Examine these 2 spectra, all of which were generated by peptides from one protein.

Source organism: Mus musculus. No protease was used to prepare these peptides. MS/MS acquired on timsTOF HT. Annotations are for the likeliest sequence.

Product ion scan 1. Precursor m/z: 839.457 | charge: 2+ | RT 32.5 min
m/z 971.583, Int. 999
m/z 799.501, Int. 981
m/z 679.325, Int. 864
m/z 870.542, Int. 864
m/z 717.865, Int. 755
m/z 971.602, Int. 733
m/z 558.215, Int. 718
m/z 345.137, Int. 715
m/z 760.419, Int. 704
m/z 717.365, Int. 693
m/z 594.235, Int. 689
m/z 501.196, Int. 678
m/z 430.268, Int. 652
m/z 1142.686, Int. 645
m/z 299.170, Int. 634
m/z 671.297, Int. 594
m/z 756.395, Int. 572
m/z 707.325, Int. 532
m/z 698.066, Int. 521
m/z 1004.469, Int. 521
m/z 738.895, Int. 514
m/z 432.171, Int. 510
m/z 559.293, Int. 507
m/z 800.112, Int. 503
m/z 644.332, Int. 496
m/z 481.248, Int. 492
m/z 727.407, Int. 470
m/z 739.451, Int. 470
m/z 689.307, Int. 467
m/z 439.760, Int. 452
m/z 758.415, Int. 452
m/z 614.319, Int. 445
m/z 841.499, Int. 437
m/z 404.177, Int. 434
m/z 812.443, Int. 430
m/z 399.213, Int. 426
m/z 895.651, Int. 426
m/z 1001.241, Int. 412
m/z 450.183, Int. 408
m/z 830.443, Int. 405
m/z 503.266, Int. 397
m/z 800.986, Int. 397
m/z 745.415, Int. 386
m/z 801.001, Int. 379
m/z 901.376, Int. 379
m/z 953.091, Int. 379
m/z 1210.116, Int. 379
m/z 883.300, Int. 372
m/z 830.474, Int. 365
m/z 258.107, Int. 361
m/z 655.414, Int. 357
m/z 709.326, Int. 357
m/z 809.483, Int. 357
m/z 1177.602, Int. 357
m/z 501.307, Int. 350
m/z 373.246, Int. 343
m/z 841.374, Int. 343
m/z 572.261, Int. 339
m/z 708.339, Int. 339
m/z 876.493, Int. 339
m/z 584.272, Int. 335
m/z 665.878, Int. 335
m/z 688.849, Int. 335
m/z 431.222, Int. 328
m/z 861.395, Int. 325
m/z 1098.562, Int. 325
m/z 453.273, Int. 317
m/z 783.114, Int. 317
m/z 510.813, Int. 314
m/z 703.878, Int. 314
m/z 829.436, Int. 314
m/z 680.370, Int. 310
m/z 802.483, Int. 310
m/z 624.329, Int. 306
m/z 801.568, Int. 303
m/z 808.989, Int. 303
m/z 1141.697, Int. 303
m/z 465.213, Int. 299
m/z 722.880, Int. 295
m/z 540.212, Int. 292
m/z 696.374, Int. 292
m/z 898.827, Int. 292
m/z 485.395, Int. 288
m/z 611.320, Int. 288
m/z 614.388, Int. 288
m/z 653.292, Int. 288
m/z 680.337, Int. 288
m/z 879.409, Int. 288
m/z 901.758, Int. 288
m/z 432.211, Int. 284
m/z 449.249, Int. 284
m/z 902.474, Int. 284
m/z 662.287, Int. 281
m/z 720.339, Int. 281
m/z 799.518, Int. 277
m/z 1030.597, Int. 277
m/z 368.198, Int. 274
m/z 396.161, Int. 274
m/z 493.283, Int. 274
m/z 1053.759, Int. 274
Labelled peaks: {"373.246": "y4", "430.268": "y5 +G", "501.307": "y6 +A", "614.388": "y7 +I", "799.501": "y9 +GK", "870.542": "y10 +A", "971.583": "y11 +T", "1141.697": "y13 +GL", "745.415": "y17^2", "450.183": "b5", "594.235": "b7 +SG", "707.325": "b8 +L", "879.409": "b10 +TA", "1177.602": "b13 +GKI", "688.849": "b16^2 +AGA", "717.365": "b17^2 +G", "258.107": "b3-H2O", "345.137": "b4-H2O", "432.171": "b5-H2O", "689.307": "b8-H2O", "861.395": "b10-H2O", "644.332": "b15-H2O^2", "680.337": "b16-NH3^2", "679.325": "a8", "830.443": "parent-H2O^2", "299.170": "int. GAGL", "717.865": "b17^2 iso1"}
Interpretation: STSSSSGLTAGKIAGAGLL
Certainty: very strong

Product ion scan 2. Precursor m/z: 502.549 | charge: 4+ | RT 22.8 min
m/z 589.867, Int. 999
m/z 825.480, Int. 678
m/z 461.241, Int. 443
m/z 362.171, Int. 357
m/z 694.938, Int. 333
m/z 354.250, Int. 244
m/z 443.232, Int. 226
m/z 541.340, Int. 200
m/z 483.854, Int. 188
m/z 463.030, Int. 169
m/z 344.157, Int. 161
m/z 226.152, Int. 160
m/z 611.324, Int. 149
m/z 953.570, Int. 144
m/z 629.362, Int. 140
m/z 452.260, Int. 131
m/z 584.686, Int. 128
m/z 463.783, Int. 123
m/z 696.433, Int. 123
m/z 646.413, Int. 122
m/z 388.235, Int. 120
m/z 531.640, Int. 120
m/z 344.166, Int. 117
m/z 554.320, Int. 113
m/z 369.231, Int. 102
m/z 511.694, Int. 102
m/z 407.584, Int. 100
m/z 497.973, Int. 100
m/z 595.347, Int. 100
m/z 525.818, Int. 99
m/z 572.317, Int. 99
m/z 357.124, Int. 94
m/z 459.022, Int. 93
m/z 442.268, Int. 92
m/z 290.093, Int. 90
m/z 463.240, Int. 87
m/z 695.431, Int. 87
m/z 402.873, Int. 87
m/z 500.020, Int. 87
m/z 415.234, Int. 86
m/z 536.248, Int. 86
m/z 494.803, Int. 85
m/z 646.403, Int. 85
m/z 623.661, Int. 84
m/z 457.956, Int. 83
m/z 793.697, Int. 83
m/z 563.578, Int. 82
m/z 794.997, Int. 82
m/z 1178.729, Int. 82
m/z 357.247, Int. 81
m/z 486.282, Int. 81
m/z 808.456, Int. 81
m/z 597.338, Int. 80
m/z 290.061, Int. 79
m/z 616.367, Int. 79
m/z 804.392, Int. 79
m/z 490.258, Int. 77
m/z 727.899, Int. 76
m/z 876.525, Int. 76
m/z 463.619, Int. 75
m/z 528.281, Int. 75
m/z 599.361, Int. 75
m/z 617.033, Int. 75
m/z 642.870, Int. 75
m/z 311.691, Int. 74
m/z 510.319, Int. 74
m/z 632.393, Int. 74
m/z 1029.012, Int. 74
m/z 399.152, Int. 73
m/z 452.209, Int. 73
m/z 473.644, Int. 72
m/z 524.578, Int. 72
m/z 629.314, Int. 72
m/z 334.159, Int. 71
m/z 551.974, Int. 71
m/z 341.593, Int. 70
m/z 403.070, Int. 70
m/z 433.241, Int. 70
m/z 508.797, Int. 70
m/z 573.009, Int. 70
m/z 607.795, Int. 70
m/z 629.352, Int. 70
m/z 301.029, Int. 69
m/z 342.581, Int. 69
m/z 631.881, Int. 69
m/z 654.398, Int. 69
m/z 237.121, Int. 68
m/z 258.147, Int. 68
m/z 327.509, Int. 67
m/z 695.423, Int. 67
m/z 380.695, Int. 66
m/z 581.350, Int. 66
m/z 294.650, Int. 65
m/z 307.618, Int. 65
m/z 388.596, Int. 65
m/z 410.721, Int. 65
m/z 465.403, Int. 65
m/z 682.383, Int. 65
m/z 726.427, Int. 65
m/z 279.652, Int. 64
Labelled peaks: {"357.247": "y3 +PLK", "629.362": "y6 +QSG", "825.480": "y8 +PV", "953.570": "y9 +K", "541.340": "y10^2 +K", "1178.729": "y11 +P", "589.867": "y11^2", "646.413": "y12^2 +L", "694.938": "y13^2 +P", "463.619": "y13^3", "794.997": "y15^2 +TV", "876.525": "y16^2 +Y", "584.686": "y16^3", "617.033": "y17^3 +P", "463.030": "y17^4", "808.456": "y8-NH3", "581.350": "y11-NH3^2", "354.250": "int. PKK", "362.171": "int. PYT", "461.241": "int. PYTV"}
Interpretation: SAPYTVPLPKKPVQSGPLK
Certainty: very strong

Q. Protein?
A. MICOS complex subunit Mic60 (Immt, Q8CAQ8).

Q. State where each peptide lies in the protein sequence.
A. STSSSSGLTAGKIAGAGLL (34-52), SAPYTVPLPKKPVQSGPLK (92-110).

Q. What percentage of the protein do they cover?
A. covered=38; length=757 residues; coverage=5%